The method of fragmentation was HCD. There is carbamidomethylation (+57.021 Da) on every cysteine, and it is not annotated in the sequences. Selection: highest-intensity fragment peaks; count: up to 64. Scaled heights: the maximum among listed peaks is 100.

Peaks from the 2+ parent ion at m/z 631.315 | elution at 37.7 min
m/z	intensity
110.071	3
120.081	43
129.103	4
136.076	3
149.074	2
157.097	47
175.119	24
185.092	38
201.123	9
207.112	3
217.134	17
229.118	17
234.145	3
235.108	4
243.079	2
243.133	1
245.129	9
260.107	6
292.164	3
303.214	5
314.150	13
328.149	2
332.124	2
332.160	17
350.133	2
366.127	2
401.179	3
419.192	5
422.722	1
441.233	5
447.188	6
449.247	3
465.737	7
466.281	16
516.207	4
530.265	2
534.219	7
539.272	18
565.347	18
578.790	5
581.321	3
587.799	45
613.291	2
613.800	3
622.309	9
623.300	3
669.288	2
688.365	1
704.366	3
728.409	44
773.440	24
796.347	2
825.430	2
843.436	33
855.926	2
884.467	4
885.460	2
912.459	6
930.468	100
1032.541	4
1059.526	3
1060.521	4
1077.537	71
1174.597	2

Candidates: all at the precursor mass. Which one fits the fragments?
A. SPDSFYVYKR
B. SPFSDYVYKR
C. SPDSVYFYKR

SPFSDYVYKR (B).

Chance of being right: 0.99
Fragment matches: 120.081 is imm(F), 136.076 is imm(Y), 157.097 is a2+, 175.119 is y1+, 185.092 is b2+, 207.112 is int FS-CO, 217.134 is int PF-CO, 235.108 is int FS, 245.129 is int PF, 292.164 is int YK, 303.214 is y2+, 314.150 is b3-H2O+, 332.124 is int FSD-H2O, 332.160 is b3+, 350.133 is int FSD, 366.127 is int SDY, 401.179 is b4-H2O+, 419.192 is b4+, 447.188 is int PFSD, 449.247 is y3-NH3+, 465.737 is y7++, 466.281 is y3+, 516.207 is b5-H2O+, 530.265 is y8-H2O++, 534.219 is b5+, 539.272 is y8++, 565.347 is y4+, 578.790 is y9-H2O++, 587.799 is y9++, 622.309 is parent-H2O++, 728.409 is y5+, 796.347 is b7+, 825.430 is y6-H2O+, 843.436 is y6+, 912.459 is y7-H2O+, 930.468 is y7+, 1059.526 is y8-H2O+, 1060.521 is y8-H2O+ 13C, 1077.537 is y8+, 1174.597 is y9+